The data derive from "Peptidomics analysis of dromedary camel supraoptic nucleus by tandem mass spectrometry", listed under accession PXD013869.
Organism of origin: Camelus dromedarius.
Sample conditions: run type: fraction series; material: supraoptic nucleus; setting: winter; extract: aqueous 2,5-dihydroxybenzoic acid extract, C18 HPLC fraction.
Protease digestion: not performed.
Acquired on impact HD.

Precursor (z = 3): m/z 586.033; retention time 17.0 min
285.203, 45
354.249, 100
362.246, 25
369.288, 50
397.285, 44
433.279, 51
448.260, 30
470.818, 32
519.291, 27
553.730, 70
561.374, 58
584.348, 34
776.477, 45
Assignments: 362.246 (y_3); 369.288 (a_4); 397.285 (b_4); 433.279 (y_4); 561.374 (y_5); 584.348 (int. PKKTE); 776.477 (y_7)
Match: AVLLPKKTESQKAKSK 90%
Calculated monoisotopic mass: 1755.0618 Da
Share of listed intensity explained: 50%
Bonds covered: 5 of 15
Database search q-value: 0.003
Protein: Histone H2A (Cadr_000029224, A0A5N4C5Y0)
Precursor neutral mass: 1755.077 Da
Residues whose order the peaks leave open: A1-L4, P5-E9, S10-Q11, K14-K16